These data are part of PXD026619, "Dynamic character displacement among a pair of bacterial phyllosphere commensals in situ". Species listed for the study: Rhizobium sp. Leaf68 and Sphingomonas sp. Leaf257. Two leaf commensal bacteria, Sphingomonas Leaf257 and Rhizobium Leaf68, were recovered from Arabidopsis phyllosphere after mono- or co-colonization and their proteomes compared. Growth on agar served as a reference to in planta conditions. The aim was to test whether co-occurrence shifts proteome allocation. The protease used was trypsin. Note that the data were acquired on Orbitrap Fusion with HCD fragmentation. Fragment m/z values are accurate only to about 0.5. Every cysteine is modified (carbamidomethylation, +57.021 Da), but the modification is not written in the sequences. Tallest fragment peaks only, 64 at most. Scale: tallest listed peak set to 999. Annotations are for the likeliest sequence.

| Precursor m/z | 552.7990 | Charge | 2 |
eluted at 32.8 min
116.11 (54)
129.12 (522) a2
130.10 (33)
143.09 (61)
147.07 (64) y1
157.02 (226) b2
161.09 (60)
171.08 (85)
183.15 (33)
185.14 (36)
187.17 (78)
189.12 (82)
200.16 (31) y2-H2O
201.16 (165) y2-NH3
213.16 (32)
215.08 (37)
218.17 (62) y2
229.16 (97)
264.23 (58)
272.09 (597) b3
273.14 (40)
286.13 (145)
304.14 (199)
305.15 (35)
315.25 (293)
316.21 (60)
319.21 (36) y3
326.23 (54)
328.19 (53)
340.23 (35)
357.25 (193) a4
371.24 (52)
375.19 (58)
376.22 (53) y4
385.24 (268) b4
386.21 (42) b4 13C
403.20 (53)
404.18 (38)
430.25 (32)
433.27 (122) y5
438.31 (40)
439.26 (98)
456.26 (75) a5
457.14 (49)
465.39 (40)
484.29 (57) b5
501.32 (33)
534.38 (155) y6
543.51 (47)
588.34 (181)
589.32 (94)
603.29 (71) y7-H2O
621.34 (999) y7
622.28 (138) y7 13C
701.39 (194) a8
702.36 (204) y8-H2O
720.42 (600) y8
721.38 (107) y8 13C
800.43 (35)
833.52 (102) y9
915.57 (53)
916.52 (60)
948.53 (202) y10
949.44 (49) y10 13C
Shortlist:
- GVDLVSTGGTAK [almost certain, 99%]
Mods: none; Theoretical neutral mass: 1103.5823 Da; Error: +1.1 ppm; Source protein: Bifunctional purine biosynthesis protein PurH (purH, A0ABU5LRN6); Location: 40-51; Stretches of unproven order: G1-V2